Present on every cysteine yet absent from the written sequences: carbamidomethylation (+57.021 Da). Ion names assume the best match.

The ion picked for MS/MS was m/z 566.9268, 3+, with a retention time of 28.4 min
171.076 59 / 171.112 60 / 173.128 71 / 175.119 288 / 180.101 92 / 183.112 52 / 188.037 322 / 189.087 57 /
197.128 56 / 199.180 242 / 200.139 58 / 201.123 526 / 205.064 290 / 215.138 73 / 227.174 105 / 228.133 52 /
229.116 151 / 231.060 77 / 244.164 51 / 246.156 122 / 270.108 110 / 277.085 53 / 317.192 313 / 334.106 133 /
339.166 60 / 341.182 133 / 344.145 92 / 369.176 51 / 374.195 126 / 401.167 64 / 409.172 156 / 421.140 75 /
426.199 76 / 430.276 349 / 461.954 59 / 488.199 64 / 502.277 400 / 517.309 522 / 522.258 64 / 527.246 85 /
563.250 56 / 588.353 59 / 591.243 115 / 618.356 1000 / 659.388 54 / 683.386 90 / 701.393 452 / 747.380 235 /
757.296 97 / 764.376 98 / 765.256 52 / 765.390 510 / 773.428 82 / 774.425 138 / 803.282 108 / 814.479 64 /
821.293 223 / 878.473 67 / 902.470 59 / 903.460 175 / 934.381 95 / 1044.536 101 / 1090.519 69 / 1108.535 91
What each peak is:
- 171.076: int(TS-H2O)
- 171.112: int(GI)
- 173.128: int(SL-CO)
- 175.119: y1+
- 183.112: int(SL-H2O)
- 189.087: int(TS)
- 201.123: int(SL)
- 205.064: b2+
- 229.116: int(ID)
- 231.060: int(DD)
- 246.156: y2+
- 270.108: b3-CH4SO+
- 277.085: int(M(ox)E)
- 317.192: y3+
- 334.106: b3+
- 344.145: int(IDD)
- 374.195: y7-H2O++
- 401.167: int(GIDD)
- 421.140: b4+
- 430.276: y4+
- 517.309: y5+
- 527.246: b6-CH4SO+
- 563.250: a6+
- 591.243: b6+
- 618.356: y6+
- 701.393: y7-CH4SO+
- 747.380: y7-H2O+
- 757.296: b8-CH4SO+
- 765.390: y7+
- 803.282: b8-H2O+
- 814.479: y8-CH4SO+
- 821.293: b8+
- 878.473: y8+
- 934.381: b9+
- 1044.536: y10-CH4SO+
- 1090.519: y10-H2O+
- 1108.535: y10+
Best match: GM(ox)ESGIDDIM(ox)TSLAAR
P(correct): 99%
Other possibilities: none
PTMs: oxidation on M2 and oxidation on M10
Calculated monoisotopic mass: 1697.7600 Da
Error: -0.9 ppm
Explained intensity: 70%
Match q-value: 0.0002
Observed mass: 1697.759 Da

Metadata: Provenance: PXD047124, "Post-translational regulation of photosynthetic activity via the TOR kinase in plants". Sample: Nicotiana benthamiana. Experimental condition: material: leaf; treatment: biotin labelling; time: 2 h; extract: streptavidin enrichment of biotinylated proteins. Digest: trypsin. Instrument and fragmentation method: Q Exactive, HCD.